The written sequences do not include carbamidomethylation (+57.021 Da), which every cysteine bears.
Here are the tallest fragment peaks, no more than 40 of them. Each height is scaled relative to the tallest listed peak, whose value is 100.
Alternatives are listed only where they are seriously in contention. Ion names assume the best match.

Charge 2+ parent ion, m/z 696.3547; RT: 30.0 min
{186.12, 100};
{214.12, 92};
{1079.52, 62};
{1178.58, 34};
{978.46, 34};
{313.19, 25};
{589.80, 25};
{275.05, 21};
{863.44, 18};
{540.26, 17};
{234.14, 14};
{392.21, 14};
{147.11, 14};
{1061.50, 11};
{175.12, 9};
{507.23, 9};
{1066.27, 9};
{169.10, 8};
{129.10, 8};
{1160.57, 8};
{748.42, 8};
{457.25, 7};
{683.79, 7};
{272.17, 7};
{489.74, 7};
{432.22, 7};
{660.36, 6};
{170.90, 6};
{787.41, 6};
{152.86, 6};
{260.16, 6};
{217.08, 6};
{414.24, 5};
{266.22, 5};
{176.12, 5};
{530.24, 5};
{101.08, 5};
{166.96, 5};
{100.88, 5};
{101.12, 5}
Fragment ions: y1-H2O+ = 129.10 | y1+ = 147.11 | a2+ = 186.12 | b2+ = 214.12 | internal TN(+0.98) = 217.08 | y2+ = 234.14 | b3+ = 313.19 | y4+ = 392.21 | b4+ = 414.24 | y8++ = 432.22 | y9++ = 489.74 | y5+ = 507.23 | y10++ = 540.26 | y11++ = 589.80 | y7+ = 748.42 | y8+ = 863.44 | y9+ = 978.46 | y10-H2O+ = 1061.50 | y10+ = 1079.52 | y11-H2O+ = 1160.57 | y11+ = 1178.58
ID: NVVTN(+0.98)DKLDGTSK (confidence 99%)
Elemental formula: C57H98N16O24
Monoisotopic mass: 1390.6940 Da
Backbone bonds with an ion: 9 of 12
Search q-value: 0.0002
Protein: 60S ribosomal protein L27 (AXG93_2278s1100, A0A176WHH2)
Observed mass: 1390.695 Da
Stretches of unproven order: N1-V2, K7-L8, G10-T11

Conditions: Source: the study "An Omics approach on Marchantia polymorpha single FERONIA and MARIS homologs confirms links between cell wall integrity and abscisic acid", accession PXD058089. The sample derives from Marchantia polymorpha. Sample conditions: run type: fraction series; material: thallus with rhizoids; pooled conditions: Tak-1, Tak-2, Mpfer-1, Mpmri-1; extract: strong cation exchange fractionation; fraction: SCX fraction 5. The sample was digested using trypsin. Fragmentation: HCD; instrument: Q Exactive Plus.